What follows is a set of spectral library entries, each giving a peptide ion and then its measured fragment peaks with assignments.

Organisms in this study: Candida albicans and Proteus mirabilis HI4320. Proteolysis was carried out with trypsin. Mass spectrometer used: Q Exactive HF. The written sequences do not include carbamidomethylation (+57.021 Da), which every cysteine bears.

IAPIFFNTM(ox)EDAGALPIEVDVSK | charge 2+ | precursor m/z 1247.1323
120.081, 1875 "immonium F" / 129.103, 2045 "y1-H2O" / 130.087, 716 "y1-NH3"
136.076, 903 / 147.113, 1632 "y1" / 157.134, 531 "a2"
169.097, 612 "internal AP" / 175.120, 1043 / 183.149, 8677 "internal PI-CO"
185.129, 1517 "b2" / 187.145, 1371 / 197.129, 829
211.144, 8975 "internal PI" / 215.103, 586 "internal VD" / 215.140, 1129 "internal IE-CO"
216.135, 802 "y2-H2O" / 233.165, 497 "internal IF-CO" / 234.145, 3857 "y2"
242.150, 559 "internal GAL" / 243.132, 587 "internal IE" / 254.150, 626
261.159, 522 "internal IF" / 262.088, 565 / 262.120, 739 "internal FN"
267.149, 619 / 282.182, 3555 "b3" / 286.176, 507
287.176, 765 / 302.842, 946 / 326.136, 617 "internal EVD-H2O"
333.213, 2023 "y3" / 340.187, 3792 "internal PIE" / 344.147, 879 "internal EVD"
358.212, 5073 "internal PIF" / 393.258, 490 / 395.266, 967 "b4"
401.257, 524 / 429.250, 1075 "internal APIF" / 439.256, 1821 "internal PIEV"
448.241, 4597 "y4" / 477.288, 1252 / 497.315, 513
505.282, 1385 "internal PIFF" / 529.290, 836 / 547.311, 3303 "y5"
554.282, 5713 "internal PIEVD" / 602.296, 479 / 619.325, 858 "internal PIFFN"
653.351, 1874 "internal PIEVDV" / 676.352, 2474 "y6" / 683.332, 472
740.374, 702 / 868.475, 845 "y8-H2O" / 886.488, 10000 "y8"
888.485, 626 / 999.574, 1978 "y9" / 1070.602, 576 "y10"
1127.625, 1190 "y11" / 1198.659, 1407 "y12" / 1229.657, 497
1362.305, 486 / 1423.668, 622 "b13" / 1525.766, 511
2238.376, 511
Posterior probability: 0.99